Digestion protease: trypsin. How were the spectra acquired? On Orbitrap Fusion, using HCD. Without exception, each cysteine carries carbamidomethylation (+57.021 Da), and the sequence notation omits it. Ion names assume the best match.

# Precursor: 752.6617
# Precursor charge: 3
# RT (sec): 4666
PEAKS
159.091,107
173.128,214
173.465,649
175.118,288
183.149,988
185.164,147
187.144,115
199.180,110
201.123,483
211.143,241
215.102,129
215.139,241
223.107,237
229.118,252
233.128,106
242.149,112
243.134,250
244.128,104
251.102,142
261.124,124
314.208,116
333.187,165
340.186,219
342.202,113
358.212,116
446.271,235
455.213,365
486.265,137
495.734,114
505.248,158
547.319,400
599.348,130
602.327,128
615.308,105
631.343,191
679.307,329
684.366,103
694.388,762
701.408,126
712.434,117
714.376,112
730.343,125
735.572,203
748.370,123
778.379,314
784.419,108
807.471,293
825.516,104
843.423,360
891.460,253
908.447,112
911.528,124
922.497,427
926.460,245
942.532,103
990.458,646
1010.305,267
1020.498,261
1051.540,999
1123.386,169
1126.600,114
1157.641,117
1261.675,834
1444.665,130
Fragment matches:
m/z 175.118: y1
m/z 679.307: y5
m/z 778.379: y6
m/z 891.460: y7
m/z 1020.498: y8
m/z 1010.305: b8
m/z 1123.386: b9
m/z 615.308: y5-CH4SO
m/z 714.376: y6-CH4SO
Putative peptide: CDM(ox)VDDEELLELVDM(ox)EIR (0.90)
Chemical formula: C91H150N22O38S3; Monoisotopic mass: 2254.9644 Da; Matched intensity: 13%; Bond coverage: 7 of 17; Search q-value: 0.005; Residues the ladder does not order: C1-E8, D14-I17